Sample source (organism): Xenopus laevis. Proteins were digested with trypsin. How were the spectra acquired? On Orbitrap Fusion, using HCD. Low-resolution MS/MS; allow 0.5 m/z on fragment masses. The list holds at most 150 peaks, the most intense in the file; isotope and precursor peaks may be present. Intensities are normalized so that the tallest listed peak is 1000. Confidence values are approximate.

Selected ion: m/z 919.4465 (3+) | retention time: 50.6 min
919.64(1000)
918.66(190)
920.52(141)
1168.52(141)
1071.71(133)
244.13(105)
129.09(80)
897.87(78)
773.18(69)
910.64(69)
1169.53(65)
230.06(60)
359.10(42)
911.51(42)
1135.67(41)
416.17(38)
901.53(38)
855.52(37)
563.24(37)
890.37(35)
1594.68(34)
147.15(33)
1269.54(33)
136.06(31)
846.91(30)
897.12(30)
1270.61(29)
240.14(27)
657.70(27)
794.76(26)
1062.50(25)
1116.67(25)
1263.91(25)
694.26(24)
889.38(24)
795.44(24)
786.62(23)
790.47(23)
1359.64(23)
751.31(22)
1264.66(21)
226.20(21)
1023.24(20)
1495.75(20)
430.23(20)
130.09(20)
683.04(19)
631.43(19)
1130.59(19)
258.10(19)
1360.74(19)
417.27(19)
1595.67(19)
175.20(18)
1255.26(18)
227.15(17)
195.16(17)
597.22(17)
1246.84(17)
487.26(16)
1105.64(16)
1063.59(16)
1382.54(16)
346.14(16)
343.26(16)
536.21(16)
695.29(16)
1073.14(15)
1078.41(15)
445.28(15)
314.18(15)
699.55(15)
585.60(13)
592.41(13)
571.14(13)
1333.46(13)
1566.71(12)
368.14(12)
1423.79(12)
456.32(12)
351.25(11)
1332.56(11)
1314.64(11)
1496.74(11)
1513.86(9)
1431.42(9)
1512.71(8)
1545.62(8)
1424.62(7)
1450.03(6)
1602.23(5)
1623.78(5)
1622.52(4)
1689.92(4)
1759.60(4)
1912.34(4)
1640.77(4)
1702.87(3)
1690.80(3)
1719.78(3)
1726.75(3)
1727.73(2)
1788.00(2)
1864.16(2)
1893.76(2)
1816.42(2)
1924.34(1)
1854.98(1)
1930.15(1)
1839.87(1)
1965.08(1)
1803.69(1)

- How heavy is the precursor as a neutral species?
  2755.318 Da, which is the difference m/z − 1.00728 multiplied by 3.

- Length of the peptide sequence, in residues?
  It has 23 residues.

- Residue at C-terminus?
  Lysine [K].

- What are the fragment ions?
  147.15 y1 +K, 416.17 y4 +GPD, 563.24 y5 +F, 694.26 y6 +M, 536.21 y9(2+) +YTI, 1168.52 y10 +P, 1269.54 y11 +T, 699.55 y12(2+) +K, 1512.71 y13 +D, 1640.77 y14 +Q, 1071.71 y18(2+), 1135.67 y19(2+) +K, 230.06 b2 +TQ, 487.26 b4 +EQ, 1359.64 b11, 794.76 b13(2+) +KT, 129.09 y1-18, 890.37 y8-18, 1623.78 y14-17, 1062.50 y18-18(2+), 1255.26 y21-18(2+), 597.22 b5-18, 244.13 y2-18 or b4(2+), 136.06 immonium Y, 1169.53 y10 M+1, 1270.61 y11 M+1, 1360.74 b11 M+1, 1513.86 y13 M+1

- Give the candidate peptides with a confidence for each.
  TQEQKPEQFQDKTPYTIMFGPDK, 0.95

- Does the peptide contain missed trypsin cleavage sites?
  Missed cleavage count: 1; located after K12.

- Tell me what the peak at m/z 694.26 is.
  m/z 694.26, ion y6, the last 6 residues (MFGPDK), charge 1+.

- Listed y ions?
  y1, y4, y5, y6, y9, y10, y11, y12, y13, y14, y18 and y19.